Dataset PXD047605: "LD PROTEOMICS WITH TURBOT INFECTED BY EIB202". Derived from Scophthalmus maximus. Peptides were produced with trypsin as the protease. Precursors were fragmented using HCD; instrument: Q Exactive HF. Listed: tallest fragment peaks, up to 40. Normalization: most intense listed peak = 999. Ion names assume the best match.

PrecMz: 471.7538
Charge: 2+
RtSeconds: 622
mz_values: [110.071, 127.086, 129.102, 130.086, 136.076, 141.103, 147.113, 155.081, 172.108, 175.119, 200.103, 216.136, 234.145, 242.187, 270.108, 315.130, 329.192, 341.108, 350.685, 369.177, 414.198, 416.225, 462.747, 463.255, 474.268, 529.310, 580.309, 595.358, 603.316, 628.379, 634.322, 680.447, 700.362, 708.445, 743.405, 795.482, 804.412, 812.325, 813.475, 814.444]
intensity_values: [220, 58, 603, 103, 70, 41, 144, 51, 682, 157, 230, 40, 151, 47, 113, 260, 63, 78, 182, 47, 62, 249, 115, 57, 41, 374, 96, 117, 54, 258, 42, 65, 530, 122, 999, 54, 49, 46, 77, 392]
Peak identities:
y1 +R: 175.119
y3 +GP: 329.192
y4 +S: 416.225
y5 +I: 529.310
y6 +V: 628.379
y7 +D: 743.405
y8 +A: 814.444
b2 +(+57.02)-AA: 200.103
b3 +D: 315.130
b4 +V: 414.198
a2: 172.108
p-H2O++: 462.747
internal GP-CO: 127.086
internal GP: 155.081
Top hit: (+57.02)-AADVISGPR
Assignment confidence: 0.85
Modified residues: carbamidomethylation on the N-terminus
Chemical formula: C39H67N13O14
Calculated monoisotopic mass: 941.4930 Da
Error: +0.0 ppm
Explained intensity: 55%
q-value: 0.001